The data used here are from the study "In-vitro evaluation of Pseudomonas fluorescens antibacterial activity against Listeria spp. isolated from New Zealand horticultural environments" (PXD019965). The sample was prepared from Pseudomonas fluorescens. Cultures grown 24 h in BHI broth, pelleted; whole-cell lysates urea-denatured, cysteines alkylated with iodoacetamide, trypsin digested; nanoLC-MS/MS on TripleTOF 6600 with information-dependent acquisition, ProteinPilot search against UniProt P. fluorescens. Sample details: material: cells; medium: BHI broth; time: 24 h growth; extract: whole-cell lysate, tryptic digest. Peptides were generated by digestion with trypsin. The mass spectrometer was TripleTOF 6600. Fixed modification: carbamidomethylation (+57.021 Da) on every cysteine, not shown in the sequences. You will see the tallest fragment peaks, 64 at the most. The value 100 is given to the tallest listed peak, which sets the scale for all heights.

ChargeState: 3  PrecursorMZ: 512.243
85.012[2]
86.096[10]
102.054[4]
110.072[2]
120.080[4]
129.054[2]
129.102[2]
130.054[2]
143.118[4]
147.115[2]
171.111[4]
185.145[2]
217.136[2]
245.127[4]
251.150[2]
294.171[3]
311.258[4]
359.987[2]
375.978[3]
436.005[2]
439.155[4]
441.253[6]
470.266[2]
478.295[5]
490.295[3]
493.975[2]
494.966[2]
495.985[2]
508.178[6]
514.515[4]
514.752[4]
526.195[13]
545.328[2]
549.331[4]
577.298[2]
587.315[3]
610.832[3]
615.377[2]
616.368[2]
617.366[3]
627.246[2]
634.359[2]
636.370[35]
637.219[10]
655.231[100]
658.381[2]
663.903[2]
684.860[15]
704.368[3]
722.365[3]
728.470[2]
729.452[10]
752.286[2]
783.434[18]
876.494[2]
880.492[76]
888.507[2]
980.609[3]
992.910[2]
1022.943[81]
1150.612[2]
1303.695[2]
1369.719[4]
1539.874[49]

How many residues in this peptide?
14 amino acid residues.

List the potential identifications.
HADDSEPFSALAFK (0.95)

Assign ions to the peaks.
147.12: y1
478.30: y4
549.33: y5
636.37: y6
783.43: y7
880.49: y8
439.16: b4
526.20: b5
655.23: b6
752.29: b7
129.10: y1-H2O
508.18: b5-H2O
637.22: b6-H2O
245.13: int. PF
587.32: int. PFSALA
86.10: imm. L/I
102.05: imm. E
110.07: imm. H
120.08: imm. F